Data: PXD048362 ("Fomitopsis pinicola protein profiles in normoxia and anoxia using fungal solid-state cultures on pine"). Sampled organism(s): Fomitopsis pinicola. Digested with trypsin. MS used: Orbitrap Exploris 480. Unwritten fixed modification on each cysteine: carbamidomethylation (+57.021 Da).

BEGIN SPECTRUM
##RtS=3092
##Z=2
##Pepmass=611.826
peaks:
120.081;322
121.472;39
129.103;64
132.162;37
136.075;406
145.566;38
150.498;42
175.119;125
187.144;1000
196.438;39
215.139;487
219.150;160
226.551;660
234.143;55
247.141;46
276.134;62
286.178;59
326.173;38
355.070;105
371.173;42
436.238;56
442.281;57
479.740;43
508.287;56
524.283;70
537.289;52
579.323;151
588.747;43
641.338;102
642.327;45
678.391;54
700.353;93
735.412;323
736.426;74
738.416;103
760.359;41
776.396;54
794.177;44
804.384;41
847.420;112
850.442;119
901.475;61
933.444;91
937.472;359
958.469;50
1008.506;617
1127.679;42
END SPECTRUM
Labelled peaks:
175.119: y1
508.287: y4
579.323: y5
678.391: y6
735.412: y7
850.442: y8
937.472: y9
1008.506: y10
215.139: b2
286.178: b3
187.144: a2
136.075: immonium Y
Top candidate: TLASDGVAGLYR (confidence 0.99)
PTMs: none
Formula: C53H87N15O18
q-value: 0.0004
Neutral mass: 1221.637 Da